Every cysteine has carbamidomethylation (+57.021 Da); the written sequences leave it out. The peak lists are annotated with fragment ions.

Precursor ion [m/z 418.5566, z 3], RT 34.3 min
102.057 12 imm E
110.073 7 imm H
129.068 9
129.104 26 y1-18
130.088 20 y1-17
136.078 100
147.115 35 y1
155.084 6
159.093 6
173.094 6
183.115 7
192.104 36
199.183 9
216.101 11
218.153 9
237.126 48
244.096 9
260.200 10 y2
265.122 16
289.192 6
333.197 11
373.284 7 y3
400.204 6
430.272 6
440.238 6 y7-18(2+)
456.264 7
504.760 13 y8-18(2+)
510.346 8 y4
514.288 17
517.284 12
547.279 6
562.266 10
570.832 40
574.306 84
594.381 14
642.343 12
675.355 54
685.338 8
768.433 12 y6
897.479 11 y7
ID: INEEEEHLLK
How sure: secure, 99%
Modifications: none; Formula: C54H88N14O20; Precursor error: +14.4 ppm; Share of listed intensity explained: 23%; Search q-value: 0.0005; From protein: UDP-N-acetylglucosamine 1-carboxyvinyltransferase (murA, A0AAW8R974); Protein's organism: Carnobacterium divergens; Residues whose order the peaks leave open: I1-E3

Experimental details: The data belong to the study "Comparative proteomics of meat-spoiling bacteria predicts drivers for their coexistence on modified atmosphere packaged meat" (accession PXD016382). The sample: material: bacterial cells; medium: meat simulation medium; time: exponential growth phase. Proteins were subjected to digestion with trypsin. Spectra from Q Exactive HF-X, fragmentation method HCD.